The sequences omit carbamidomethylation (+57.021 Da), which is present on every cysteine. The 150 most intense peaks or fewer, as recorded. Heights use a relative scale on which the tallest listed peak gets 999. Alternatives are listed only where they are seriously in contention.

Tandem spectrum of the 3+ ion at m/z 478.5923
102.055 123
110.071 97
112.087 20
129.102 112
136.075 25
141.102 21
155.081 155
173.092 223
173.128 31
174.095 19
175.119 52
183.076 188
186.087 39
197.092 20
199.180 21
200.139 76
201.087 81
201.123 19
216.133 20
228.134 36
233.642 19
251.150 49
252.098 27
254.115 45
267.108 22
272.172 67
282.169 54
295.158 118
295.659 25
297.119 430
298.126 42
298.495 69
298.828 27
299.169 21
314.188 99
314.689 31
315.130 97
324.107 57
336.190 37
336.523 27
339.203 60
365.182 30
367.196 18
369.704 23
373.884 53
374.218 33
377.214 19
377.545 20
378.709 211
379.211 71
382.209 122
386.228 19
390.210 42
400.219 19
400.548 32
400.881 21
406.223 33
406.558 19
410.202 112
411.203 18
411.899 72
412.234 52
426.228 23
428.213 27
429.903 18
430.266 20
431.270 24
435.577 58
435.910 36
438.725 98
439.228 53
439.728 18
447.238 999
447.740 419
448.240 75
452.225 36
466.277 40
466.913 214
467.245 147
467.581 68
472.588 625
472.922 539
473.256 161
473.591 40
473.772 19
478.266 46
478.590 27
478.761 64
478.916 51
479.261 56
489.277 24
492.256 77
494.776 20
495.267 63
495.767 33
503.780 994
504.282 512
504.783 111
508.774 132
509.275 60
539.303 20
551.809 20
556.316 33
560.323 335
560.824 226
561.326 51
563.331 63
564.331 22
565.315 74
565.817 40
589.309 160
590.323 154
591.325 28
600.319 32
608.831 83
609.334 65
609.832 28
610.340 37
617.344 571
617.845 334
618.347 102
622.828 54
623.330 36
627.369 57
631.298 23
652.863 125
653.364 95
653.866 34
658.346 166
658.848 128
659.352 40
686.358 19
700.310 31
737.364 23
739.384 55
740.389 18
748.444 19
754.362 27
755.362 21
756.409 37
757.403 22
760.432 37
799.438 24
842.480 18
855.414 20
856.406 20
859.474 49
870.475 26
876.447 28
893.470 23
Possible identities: {"EANLLHEAQRPR": "99%"}
Calculated mass: 1432.7535 Da | Mass error: +1.1 ppm | Cleavages seen: 9 of 11 | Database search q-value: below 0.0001 | From protein: Uncharacterized protein (NEZAVI_LOCUS529, A0A9P0E614) | Protein positions: 63-74 | Protein's organism: Nezara viridula
Fragment assignments:
| m/z | ion |
|---|---|
| 175.119 | y1 |
| 272.172 | y2 |
| 627.369 | y5 |
| 314.188 | y5^2 |
| 756.409 | y6 |
| 378.709 | y6^2 |
| 893.470 | y7 |
| 447.238 | y7^2 |
| 503.780 | y8^2 |
| 560.323 | y9^2 |
| 373.884 | y9^3 |
| 617.344 | y10^2 |
| 411.899 | y10^3 |
| 652.863 | y11^2 |
| 435.577 | y11^3 |
| 201.087 | b2 |
| 315.130 | b3 |
| 428.213 | b4 |
| 539.303 | y4-NH3 |
| 739.384 | y6-NH3 |
| 369.704 | y6-H2O^2 |
| 876.447 | y7-NH3 |
| 438.725 | y7-NH3^2 |
| 494.776 | y8-H2O^2 |
| 495.267 | y8-NH3^2 |
| 551.809 | y9-NH3^2 |
| 608.831 | y10-NH3^2 |
| 183.076 | b2-H2O |
| 297.119 | b3-H2O |
| 410.202 | b4-H2O |
| 102.055 | a1 |
| 173.092 | a2 |
| 400.219 | a4 |
| 472.588 | prec-H2O^3 |
| 478.590 | prec^3 |
| 186.087 | int(AN) |
| 200.139 | int(NL-CO) |
| 228.134 | int(NL) |
| 251.150 | int(LH) |
| 267.108 | int(HE) |
| 299.169 | int(ANL) |
| 110.071 | imm. H |
| 112.087 | imm. R-NH3 |
| 174.095 | a2 M+1 |
| 314.689 | y5^2 M+1 |
| 374.218 | y9^3 M+1 |
| 379.211 | y6^2 M+1 |
| 411.203 | b4-H2O M+1 |
| 412.234 | y10^3 M+1 |
| 435.910 | y11^3 M+1 |
| 439.228 | y7-NH3^2 M+1 |
| 439.728 | y7-NH3^2 M+2 |
| 447.740 | y7^2 M+1 |
| 448.240 | y7^2 M+2 |
| 472.922 | prec-H2O^3 M+1 |
| 473.256 | prec-H2O^3 M+2 |
| 473.591 | prec-H2O^3 M+3 |
| 495.767 | y8-NH3^2 M+1 |
| 504.282 | y8^2 M+1 |
| 504.783 | y8^2 M+2 |
| 560.824 | y9^2 M+1 |
| 561.326 | y9^2 M+2 |
| 609.334 | y10-NH3^2 M+1 |
| 609.832 | y10-NH3^2 M+2 |
| 617.845 | y10^2 M+1 |
| 618.347 | y10^2 M+2 |
| 653.364 | y11^2 M+1 |
| 653.866 | y11^2 M+2 |
| 740.389 | y6-NH3 M+1 |

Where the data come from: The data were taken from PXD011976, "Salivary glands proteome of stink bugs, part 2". The specimen is from Nezara viridula. Recorded for this sample: material: salivary glands; sex and stage: mature female; extract: soluble protein extract, trypsin digest. Peptides were generated by digestion with trypsin. The experiment used Q Exactive Plus as its mass spectrometer.